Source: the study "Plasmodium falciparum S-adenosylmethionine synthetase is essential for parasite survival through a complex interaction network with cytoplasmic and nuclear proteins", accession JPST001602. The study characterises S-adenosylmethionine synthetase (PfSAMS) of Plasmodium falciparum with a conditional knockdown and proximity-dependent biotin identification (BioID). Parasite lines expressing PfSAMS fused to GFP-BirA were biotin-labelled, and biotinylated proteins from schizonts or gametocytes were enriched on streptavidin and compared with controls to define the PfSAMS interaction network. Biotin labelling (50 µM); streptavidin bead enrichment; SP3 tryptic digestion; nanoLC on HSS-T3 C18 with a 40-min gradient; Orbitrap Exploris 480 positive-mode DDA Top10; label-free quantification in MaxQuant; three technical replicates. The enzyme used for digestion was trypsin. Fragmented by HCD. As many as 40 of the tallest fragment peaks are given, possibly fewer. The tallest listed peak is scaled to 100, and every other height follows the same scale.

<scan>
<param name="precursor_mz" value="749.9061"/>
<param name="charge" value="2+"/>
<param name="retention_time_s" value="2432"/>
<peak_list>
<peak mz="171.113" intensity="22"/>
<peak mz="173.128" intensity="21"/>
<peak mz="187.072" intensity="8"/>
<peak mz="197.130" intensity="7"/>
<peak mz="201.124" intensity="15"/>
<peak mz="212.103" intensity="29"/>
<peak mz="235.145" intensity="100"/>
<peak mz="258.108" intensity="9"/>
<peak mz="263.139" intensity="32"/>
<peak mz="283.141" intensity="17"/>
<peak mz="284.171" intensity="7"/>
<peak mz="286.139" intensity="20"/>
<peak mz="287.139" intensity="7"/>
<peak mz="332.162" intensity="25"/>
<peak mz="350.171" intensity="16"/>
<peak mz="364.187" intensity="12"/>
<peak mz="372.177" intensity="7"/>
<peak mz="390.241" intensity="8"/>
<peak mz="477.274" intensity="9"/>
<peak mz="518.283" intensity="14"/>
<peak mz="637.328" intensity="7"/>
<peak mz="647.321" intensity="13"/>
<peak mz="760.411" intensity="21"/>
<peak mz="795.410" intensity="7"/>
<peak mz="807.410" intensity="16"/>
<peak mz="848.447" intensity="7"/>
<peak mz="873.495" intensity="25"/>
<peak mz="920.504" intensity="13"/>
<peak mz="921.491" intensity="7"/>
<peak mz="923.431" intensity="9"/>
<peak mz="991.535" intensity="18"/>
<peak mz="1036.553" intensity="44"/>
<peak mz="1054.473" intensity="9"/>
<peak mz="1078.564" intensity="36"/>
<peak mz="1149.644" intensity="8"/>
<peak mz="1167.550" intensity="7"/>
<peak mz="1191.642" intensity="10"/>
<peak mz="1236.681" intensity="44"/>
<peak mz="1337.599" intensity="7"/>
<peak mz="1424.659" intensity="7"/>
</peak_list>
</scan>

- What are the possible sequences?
  * YVSIYLLEELEK, 99%

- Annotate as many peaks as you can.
  int. SI-CO (173.128), int. SI (201.124), a2 (235.145), b2 (263.139), b3-H2O (332.162), b3 (350.171), int. SIY (364.187), int. LEE (372.177), int. IYL (390.241), int. SIYL (477.274), y4 (518.283), y5 (647.321), y6 (760.411), y7 (873.495), y8 (1036.553), y9 (1149.644), y10 (1236.681)
Probable second peptide in the scan: VADALTNAVAHVDDMPNALSALSDLHAHK (4+, m/z 749.88): b2 (171.113), y2 (284.171), b3 (286.139), y7 (807.410), y9 (991.535), y10 (1078.564)